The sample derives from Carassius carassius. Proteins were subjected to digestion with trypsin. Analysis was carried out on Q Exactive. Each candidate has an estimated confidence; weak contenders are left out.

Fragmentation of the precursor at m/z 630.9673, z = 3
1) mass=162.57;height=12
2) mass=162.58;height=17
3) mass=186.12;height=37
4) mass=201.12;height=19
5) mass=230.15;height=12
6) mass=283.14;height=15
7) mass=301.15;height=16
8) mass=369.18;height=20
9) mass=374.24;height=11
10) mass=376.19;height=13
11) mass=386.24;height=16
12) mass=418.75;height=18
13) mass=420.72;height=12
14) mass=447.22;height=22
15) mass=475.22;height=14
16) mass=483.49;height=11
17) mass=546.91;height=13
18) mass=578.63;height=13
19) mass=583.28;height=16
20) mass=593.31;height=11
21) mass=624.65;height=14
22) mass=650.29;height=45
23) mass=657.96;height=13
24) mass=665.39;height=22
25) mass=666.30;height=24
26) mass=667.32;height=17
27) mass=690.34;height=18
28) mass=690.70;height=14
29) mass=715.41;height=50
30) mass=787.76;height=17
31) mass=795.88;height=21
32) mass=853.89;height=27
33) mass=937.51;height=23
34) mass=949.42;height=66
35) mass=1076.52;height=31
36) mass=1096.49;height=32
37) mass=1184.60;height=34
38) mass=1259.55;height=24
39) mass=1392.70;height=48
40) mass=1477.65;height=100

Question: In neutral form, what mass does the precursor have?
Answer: 1889.880 Da, the result of (m/z minus 1.00728) times 3.

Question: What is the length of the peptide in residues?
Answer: 17 residues long.

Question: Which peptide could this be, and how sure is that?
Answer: GKDIFAYFSGDKDDQGK
Confidence: very strong, 99%
Other possibilities: -

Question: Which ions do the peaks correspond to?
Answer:
m/z 447.22: y4
m/z 690.34: y6
m/z 949.42: y9
m/z 1096.49: y10
m/z 1259.55: y11
m/z 1477.65: y13
m/z 795.88: y14^2
m/z 186.12: b2
m/z 301.15: b3
m/z 283.14: b3-H2O
m/z 376.19: int. DIF

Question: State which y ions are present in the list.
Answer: y4, y6, y9, y10, y11, y13 and y14.

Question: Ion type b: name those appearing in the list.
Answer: b2 and b3.

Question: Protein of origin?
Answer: Thioredoxin domain-containing protein 17 (LOC113058261, A0A6P6LDX7, Carassius auratus), residues 24 to 40.